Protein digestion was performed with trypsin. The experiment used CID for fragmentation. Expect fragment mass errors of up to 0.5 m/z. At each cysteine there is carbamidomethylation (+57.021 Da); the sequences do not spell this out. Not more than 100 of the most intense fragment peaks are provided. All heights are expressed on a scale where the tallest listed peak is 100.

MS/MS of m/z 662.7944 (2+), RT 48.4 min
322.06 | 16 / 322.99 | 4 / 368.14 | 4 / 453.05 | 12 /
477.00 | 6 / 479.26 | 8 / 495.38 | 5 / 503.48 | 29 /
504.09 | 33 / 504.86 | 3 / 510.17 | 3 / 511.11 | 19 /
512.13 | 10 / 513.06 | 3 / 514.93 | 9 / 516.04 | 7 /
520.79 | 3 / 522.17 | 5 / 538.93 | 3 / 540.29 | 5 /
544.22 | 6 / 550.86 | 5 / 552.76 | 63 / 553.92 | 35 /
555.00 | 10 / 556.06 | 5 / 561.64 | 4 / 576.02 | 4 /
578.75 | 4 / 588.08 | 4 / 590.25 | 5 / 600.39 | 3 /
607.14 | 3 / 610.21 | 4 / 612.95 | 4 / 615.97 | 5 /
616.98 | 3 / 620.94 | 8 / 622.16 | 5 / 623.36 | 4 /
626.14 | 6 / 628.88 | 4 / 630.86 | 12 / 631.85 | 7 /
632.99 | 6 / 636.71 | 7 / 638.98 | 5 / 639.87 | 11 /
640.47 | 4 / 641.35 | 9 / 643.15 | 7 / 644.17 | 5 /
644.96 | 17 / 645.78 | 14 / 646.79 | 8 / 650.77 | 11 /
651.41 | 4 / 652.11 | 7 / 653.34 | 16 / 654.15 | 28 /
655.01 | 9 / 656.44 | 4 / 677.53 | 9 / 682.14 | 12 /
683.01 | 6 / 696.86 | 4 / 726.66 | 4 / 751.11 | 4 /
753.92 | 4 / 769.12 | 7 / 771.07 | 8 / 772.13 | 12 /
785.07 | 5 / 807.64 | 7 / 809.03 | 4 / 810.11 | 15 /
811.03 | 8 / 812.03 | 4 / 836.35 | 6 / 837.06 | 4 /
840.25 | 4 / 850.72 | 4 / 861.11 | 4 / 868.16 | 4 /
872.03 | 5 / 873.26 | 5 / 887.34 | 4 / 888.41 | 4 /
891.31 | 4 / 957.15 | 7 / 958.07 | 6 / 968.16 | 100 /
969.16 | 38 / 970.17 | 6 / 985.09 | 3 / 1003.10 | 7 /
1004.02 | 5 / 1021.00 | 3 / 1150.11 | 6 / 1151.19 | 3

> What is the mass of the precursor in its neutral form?
1323.574 Da, the result of (m/z minus 1.00728) times 2.

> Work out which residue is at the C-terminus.
Arginine, i.e. R.

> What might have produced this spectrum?
GYFM(+15.99)QQTMFR 99%

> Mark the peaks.
322.06,y2
453.05,y3
479.26,y7++
514.93,b4
552.76,y8++
643.15,b5
682.14,y5
683.01,y5 isotope
771.07,b6
810.11,y6
811.03,y6 isotope
872.03,b7
957.15,y7
1003.10,b8
1004.02,b8 isotope

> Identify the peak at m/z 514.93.
The peak at m/z 514.93 belongs to b4, i.e. the first 4 residues (GYFM), charge 1+.

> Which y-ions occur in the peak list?
y2, y3, y5, y6, y7 and y8.